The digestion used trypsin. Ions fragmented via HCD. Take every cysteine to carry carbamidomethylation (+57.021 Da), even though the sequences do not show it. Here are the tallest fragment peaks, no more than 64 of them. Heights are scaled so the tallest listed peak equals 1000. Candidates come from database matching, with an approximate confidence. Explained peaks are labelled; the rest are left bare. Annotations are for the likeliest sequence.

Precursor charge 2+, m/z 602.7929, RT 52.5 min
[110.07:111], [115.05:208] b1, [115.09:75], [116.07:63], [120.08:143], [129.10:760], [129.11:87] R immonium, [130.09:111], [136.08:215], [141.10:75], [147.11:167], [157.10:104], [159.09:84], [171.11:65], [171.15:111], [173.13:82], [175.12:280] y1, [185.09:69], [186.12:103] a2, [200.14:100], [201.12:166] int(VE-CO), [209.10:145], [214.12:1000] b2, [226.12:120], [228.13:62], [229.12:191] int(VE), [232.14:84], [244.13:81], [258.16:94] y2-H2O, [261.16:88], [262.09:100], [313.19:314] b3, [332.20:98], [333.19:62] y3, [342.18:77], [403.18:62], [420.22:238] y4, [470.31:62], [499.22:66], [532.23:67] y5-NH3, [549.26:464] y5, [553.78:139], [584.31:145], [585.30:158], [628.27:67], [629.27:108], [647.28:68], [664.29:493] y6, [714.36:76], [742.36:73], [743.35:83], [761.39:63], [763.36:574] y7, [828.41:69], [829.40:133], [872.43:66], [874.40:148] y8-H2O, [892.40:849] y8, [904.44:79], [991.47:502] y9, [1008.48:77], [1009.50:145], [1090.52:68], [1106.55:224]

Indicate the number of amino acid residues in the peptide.
It has 11 residues.

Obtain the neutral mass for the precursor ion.
1203.571 Da [(m/z − 1.00728) × 2].

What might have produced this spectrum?
(carb)-AVVEVDESGTR - fairly high, 85%; alternatively none of these - very low, 15%

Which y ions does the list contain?
y1, y3, y4, y5, y6, y7, y8 and y9.